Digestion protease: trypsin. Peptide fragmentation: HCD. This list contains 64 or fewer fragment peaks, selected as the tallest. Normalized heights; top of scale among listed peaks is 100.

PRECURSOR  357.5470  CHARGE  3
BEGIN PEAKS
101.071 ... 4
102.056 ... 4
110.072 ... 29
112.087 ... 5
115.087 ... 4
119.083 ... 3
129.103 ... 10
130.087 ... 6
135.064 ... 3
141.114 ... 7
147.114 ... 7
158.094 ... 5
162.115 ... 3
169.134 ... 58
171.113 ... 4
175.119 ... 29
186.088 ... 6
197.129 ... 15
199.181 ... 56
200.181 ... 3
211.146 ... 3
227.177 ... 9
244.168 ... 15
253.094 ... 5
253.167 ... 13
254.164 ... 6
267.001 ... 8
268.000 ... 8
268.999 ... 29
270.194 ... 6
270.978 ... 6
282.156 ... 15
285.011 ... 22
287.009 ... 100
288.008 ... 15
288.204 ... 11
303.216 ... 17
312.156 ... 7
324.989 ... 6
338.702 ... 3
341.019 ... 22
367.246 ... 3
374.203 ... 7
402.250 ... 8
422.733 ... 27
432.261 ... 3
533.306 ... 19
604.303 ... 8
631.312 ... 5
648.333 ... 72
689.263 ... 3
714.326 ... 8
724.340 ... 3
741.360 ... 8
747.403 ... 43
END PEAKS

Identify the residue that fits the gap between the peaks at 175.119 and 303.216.
The residue mass of lysine (K) is 128.095, which matches the gap of 128.097.

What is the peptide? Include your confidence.
LIPVDTEKR [very strong]

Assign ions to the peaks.
y1 = 175.119, y2 = 303.216, y3 = 432.261, y4 = 533.306, y5 = 648.333, y6 = 747.403, y6^2 = 374.203, y7^2 = 422.733, y7^3 = 282.156, b2 = 227.177, y1-17 = 158.094, y5-17 = 631.312, a2 = 199.181, int(PVD) = 312.156, immonium E = 102.056, immonium R-17 = 112.087